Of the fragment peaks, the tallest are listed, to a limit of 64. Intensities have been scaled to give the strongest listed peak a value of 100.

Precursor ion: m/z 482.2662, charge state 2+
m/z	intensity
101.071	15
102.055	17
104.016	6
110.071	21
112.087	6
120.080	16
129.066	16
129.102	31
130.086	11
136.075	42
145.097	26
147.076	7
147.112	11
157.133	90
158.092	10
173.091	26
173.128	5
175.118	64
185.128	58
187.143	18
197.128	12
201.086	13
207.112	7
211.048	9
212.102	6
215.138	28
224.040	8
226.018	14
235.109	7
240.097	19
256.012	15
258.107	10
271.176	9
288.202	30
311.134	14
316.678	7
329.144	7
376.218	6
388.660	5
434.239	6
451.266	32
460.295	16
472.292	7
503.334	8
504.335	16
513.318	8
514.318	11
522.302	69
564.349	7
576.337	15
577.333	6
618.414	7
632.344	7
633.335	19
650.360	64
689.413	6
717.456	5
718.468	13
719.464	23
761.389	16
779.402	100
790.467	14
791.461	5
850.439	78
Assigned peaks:
- 175.118: y1
- 288.202: y2
- 451.266: y3
- 522.302: y4
- 650.360: y5
- 779.402: y6
- 850.439: y7
- 185.128: b2
- 158.092: y1-NH3
- 271.176: y2-NH3
- 434.239: y3-NH3
- 633.335: y5-NH3
- 761.389: y6-H2O
- 157.133: a2
- 173.091: internal AE-CO
- 201.086: internal AE
- 207.112: internal AY-CO
- 235.109: internal AY
- 240.097: internal EQ-H2O
- 258.107: internal EQ
- 311.134: internal AEQ-H2O
- 329.144: internal AEQ
- 101.071: immonium Q
- 102.055: immonium E
- 112.087: immonium R-NH3
- 136.075: immonium Y
First choice: LAEQAYLR, probability 99%
Mods: none; Formula: C43H70N12O13; Mass error: -0.7 ppm; Measured neutral mass: 962.518 Da; Order taken from the database: none

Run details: The peptides result from digestion with trypsin. MS/MS acquired on Q Exactive HF.